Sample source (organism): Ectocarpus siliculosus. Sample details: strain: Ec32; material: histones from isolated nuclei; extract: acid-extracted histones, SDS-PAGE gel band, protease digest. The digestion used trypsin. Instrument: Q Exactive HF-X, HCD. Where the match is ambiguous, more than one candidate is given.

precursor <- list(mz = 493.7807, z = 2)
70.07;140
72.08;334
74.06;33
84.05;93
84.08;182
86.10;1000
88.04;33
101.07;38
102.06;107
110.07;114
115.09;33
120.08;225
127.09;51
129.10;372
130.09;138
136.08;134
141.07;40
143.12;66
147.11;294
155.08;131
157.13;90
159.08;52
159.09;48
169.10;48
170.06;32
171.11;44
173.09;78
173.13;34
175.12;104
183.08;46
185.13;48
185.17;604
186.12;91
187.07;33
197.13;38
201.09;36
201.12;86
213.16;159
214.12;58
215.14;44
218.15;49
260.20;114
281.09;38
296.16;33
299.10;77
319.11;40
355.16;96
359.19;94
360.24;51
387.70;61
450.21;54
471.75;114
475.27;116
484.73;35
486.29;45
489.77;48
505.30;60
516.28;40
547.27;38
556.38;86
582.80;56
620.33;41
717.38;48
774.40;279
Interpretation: LVGPDGSTLK (99%)
PTMs: none | Elemental formula: C43H75N11O15 | Calculated monoisotopic mass: 985.5444 Da | Intensity explained: 60% | Bonds covered: 6 of 9 | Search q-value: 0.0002 | From protein: KRR-R motif-containing protein 1 (Esi_0021_0005, D7FR23) | Location: 142-151 | Taxon: Ectocarpus siliculosus | Precursor neutral mass: 985.547 Da
Interpreted peaks: y1 (147.11) | y2 (260.20) | y5 (505.30) | y6 (620.33) | y7 (717.38) | y7^2 (359.19) | y8 (774.40) | y8^2 (387.70) | b2 (213.16) | y1-H2O (129.10) | y1-NH3 (130.09) | a2 (185.17) | internal GP-CO (127.09) | internal GP (155.08) | internal TL-H2O (197.13) | internal TL (215.14) | imm P (70.07) | imm V (72.08) | imm T (74.06) | imm K-NH3 (84.08) | imm L/I (86.10) | imm D (88.04)